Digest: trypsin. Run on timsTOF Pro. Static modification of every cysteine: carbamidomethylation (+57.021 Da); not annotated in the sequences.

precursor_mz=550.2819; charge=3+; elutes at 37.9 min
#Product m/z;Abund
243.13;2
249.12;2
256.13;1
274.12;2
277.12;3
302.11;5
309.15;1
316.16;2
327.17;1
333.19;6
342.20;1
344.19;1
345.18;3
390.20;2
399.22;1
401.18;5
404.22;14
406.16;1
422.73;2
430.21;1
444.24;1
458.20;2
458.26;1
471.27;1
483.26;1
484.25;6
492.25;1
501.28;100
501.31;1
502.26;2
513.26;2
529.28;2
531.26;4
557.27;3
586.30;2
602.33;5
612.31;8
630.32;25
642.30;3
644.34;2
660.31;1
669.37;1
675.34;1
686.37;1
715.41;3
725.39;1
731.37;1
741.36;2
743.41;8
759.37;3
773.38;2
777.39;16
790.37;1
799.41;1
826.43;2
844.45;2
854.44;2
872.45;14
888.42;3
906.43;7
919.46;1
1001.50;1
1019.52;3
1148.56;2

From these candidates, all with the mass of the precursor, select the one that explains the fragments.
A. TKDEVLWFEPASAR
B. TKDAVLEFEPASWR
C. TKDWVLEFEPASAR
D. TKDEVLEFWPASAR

C (TKDWVLEFEPASAR). Matching b and y ions: 10 for A, 1 for B, 12 for C and 7 for D.

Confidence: 99%
Fragment annotation:
mz,ion
243.13,int(LE)
249.12,int(EF-CO)
256.13,int(PAS)
274.12,int(DW-CO)
277.12,int(EF)
302.11,int(DW)
316.16,y_3-NH3
327.17,b_3-H2O
333.19,y_3
342.20,int(VLE)
345.18,b_3
390.20,int(LEF)
401.18,int(DWV)
404.22,y_4
406.16,int(EFE)
430.21,int(KDW)
483.26,y_5-H2O
484.25,y_5-NH3
501.28,y_5
529.28,int(KDWV)
531.26,b_4
602.33,a_5
612.31,b_5-H2O
630.32,b_5
715.41,a_6
725.39,b_6-H2O
743.41,b_6
759.37,y_7-H2O
777.39,y_7
844.45,a_7
854.44,b_7-H2O
872.45,b_7
888.42,y_8-H2O
906.43,y_8
1001.50,b_8-H2O
1019.52,b_8
1148.56,b_9